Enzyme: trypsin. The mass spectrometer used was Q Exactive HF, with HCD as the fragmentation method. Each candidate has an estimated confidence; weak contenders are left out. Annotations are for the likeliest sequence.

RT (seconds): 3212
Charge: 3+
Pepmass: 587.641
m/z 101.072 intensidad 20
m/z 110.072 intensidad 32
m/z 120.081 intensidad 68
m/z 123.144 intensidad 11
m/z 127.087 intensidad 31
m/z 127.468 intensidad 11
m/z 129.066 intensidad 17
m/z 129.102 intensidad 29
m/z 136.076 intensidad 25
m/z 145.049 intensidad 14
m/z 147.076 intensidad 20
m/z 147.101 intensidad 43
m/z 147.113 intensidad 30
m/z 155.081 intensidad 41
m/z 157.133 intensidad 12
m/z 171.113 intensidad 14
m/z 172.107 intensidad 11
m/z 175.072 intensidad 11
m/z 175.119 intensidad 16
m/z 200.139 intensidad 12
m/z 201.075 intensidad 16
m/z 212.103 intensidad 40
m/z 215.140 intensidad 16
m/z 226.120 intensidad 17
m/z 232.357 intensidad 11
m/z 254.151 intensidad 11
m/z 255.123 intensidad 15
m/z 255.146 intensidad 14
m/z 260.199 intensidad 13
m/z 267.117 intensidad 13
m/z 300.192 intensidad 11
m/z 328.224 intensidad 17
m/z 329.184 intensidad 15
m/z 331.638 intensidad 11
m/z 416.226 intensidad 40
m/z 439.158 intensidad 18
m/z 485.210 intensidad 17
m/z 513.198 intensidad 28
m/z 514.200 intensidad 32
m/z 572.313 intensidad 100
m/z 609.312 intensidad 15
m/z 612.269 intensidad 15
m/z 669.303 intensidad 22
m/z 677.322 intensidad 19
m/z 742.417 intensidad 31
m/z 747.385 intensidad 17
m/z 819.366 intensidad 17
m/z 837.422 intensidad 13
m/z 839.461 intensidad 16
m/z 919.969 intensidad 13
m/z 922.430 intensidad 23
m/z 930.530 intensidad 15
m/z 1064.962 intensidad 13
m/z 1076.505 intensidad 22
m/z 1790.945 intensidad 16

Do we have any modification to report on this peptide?
No.

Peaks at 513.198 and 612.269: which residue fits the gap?
Between the peaks lies a gap of 99.071, matching valine (V), for which the residue mass is 99.068.

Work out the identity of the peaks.
y1 +R 175.119; y4 +SGP 416.226; y6 +GV 572.313; y8 +GL 742.417; y9 +P 839.461; b2 +SS 175.072; b6 513.198; b7 +V 612.269; b8 +G 669.303; b11 +PVG 922.430; b13 +PG 1076.505; y2-NH3 255.146; a2 147.076; a6 485.210; internal GPG 212.103; imm H 110.072

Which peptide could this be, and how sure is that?
SSGSGHVGPVGPGLGVSGPR
Posterior probability: 0.99